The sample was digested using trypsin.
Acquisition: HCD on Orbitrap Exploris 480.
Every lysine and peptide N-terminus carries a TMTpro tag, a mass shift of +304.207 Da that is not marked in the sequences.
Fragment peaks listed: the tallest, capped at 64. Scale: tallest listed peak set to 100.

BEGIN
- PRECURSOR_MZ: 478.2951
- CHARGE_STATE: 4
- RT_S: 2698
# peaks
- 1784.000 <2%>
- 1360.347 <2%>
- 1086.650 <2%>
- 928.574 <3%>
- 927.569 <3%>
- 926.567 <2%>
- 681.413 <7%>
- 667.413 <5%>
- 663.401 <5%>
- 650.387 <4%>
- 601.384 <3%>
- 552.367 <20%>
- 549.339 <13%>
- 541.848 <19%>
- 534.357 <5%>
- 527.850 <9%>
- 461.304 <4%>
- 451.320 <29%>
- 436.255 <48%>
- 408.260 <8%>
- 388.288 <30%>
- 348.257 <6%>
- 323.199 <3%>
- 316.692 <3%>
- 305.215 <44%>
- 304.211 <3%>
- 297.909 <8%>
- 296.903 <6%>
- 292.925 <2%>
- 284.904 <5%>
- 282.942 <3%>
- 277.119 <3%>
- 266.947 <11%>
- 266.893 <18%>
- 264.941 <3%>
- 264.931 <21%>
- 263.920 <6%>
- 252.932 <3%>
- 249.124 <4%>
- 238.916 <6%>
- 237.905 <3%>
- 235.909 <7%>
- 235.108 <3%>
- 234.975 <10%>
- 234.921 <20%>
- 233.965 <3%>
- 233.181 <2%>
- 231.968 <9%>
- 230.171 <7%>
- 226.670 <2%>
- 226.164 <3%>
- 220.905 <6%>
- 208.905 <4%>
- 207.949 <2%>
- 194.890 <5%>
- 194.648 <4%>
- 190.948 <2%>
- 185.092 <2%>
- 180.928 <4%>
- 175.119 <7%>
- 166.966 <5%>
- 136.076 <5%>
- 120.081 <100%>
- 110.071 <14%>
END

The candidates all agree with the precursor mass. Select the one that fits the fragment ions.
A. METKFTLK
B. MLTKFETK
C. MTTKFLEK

Candidate B: MLTKFETK. Matched fragment ions of the b and y series: 3 for A, 8 for B and 3 for C.

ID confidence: very high
Ions assigned:
451.320  y1+
226.164  y1++
552.367  y2+
681.413  y3+
436.255  b1+
549.339  b2+
650.387  b3+
541.848  b4++
534.357  y2-H2O+
663.401  y3-H2O+
408.260  a1+
249.124  int(FE-CO)
277.119  int(FE)
120.081  immonium F
305.215  tag ion